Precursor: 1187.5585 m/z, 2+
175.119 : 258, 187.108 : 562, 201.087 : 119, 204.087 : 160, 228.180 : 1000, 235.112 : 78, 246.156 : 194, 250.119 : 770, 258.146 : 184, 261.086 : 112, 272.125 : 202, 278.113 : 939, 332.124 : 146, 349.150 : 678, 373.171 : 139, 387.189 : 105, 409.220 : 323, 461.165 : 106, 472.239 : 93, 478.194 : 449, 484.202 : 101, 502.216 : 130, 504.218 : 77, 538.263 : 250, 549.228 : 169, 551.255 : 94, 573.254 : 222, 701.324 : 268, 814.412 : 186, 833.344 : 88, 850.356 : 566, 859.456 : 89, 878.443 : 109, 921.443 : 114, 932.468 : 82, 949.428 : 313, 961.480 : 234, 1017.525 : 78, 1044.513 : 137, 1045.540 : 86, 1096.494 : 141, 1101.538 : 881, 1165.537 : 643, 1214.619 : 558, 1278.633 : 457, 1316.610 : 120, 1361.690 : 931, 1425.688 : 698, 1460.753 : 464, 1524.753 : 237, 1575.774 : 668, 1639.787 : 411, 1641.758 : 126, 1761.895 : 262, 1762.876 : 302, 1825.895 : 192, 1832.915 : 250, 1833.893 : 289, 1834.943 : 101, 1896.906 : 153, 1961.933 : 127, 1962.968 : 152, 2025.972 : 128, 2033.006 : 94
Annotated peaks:
  175.119 y1
  201.087 int(AE)
  246.156 y2
  250.119 a2
  258.146 int(AK[Carboxymethyl])
  261.086 b2-17
  272.125 int(AEA)
  278.113 b2
  332.124 b3-17
  349.150 b3
  373.171 int(AK[Carboxymethyl]D)
  387.189 int(EAK[Carboxymethyl])
  409.220 y3
  461.165 b4-17
  472.239 int(AK[Carboxymethyl]DV)
  478.194 b4
  502.216 int(EAK[Carboxymethyl]D)
  538.263 y4
  549.228 b5
  701.324 y5
  814.412 y6
  850.356 b7
  949.428 b8
  961.480 y7
  1044.513 y8-64
  1096.494 b9
  1101.538 y9-64
  1165.537 y9
  1214.619 y10-64
  1278.633 y10
  1361.690 y11-64
  1425.688 y11
  1460.753 y12-64
  1524.753 y12
  1639.787 y13
  1761.895 y14-64
  1825.895 y14
  1832.915 y15-64
  1896.906 y15
  2025.972 y16
  2033.006 y17-64
Ranked matches:
  NYAEAK[Carboxymethyl]DVFLGM[Oxidation]FLYEYAR (prob. 75%)

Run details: The biological material was derived from Homo sapiens. The proteins underwent trypsin digestion. The fragmentation method was HCD.